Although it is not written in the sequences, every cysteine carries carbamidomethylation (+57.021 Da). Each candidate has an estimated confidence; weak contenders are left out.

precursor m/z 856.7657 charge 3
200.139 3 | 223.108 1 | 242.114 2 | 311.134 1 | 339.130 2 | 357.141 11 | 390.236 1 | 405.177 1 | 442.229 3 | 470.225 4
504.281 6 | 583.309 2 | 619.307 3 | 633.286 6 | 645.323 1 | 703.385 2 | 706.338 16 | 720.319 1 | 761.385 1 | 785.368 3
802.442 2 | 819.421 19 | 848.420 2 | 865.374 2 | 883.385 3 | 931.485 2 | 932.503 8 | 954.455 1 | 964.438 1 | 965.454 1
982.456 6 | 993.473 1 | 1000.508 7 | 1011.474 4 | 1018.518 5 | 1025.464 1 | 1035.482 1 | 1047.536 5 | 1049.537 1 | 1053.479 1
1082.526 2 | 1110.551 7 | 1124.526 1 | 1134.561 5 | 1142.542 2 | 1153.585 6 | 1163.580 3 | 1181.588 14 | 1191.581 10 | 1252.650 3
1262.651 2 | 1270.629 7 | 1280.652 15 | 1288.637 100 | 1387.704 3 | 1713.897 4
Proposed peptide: VAKPGSYVESYVPGSDILSDNGSVK
Confidence in the match: 0.99
Modified residues: none
Formula: C113H178N28O40
Theoretical neutral mass: 2567.2755 Da
Error: -0.1 ppm
Share of listed intensity explained: 83%
Bonds covered: 15 of 24
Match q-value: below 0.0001
Neutral mass: 2567.275 Da
Explained peaks: 200.139 -> int. AK, 242.114 -> int. PGS, 357.141 -> int. PGSD, 390.236 -> y4, 405.177 -> int. PGSY, 470.225 -> int. PGSDI, 504.281 -> y5, 583.309 -> int. PGSDIL, 619.307 -> y6, 633.286 -> int. PGSYVE, 703.385 -> b7, 706.338 -> y7, 761.385 -> b15(2+), 802.442 -> b8, 819.421 -> y8, 931.485 -> b9, 932.503 -> y9, 1000.508 -> b10-H2O, 1018.518 -> b10, 1047.536 -> y10, 1134.561 -> y11, 1153.585 -> a11, 1163.580 -> b11-H2O, 1181.588 -> b11, 1191.581 -> y12, 1252.650 -> a12, 1262.651 -> b12-H2O, 1270.629 -> y13-H2O, 1280.652 -> b12, 1288.637 -> y13, 1387.704 -> y14

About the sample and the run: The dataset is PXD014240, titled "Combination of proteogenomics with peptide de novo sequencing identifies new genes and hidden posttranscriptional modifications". The sample derives from Sordaria macrospora. The digestion used trypsin.